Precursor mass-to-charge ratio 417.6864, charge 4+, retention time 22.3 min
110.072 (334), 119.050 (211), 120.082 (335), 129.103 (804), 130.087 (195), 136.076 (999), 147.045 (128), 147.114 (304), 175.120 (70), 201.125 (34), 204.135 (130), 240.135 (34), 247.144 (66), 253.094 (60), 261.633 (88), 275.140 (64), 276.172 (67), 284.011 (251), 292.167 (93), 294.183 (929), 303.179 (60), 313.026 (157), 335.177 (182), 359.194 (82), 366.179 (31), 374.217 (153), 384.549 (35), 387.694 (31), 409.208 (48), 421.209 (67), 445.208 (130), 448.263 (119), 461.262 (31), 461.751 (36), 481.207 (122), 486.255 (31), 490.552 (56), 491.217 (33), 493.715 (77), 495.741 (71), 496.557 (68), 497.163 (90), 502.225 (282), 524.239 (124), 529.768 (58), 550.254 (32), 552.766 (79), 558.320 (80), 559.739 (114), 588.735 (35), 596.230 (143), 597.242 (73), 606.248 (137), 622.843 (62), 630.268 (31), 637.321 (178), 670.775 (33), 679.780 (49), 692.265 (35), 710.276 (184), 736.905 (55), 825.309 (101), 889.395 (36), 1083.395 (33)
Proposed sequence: YKEEN(deam)NDHLDDFK 0.75 / YKEENN(deam)DHLDDFK 0.25
Organism: Homo sapiens | Precursor neutral mass: 1666.716 Da
Peak annotations for the first candidate:
110.072 334 immonium H
119.050 211 ?
120.082 335 immonium F
129.103 804 y1-H2O
130.087 195 y1-NH3
136.076 999 immonium Y
147.045 128 ?
147.114 304 y1
175.120 70 ?
201.125 34 ?
204.135 130 ?
240.135 34 ?
247.144 66 ?
253.094 60 DH internal
261.633 88 ?
275.140 64 b2-NH3
276.172 67 y2-H2O
284.011 251 ?
292.167 93 b2
294.183 929 y2
303.179 60 ?
313.026 157 ?
335.177 182 ?
359.194 82 ?
366.179 31 DHL internal
374.217 153 ?
384.549 35 ?
387.694 31 y6²⁺
409.208 48 y3
421.209 67 b3
445.208 130 y7²⁺
448.263 119 ?
461.262 31 ?
461.751 36 ?
481.207 122 DHLD internal
486.255 31 ?
490.552 56 ?
491.217 33 LDDF internal
493.715 77 y8-NH3²⁺
495.741 71 ?
496.557 68 ?
497.163 90 ?
502.225 282 y8²⁺
524.239 124 y4
529.768 58 ?
550.254 32 b4
552.766 79 ?
558.320 80 ?
559.739 114 y9²⁺
588.735 35 ?
596.230 143 ?
597.242 73 ?
606.248 137 ?
622.843 62 ?
630.268 31 b10²⁺
637.321 178 y5
670.775 33 ?
679.780 49 y11-H2O²⁺
692.265 35 ?
710.276 184 ?
736.905 55 ?
825.309 101 ?
889.395 36 ?
1083.395 33 ?

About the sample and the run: The biological material was derived from Homo sapiens. Enzyme used for proteolysis: trypsin. Acquired with HCD fragmentation.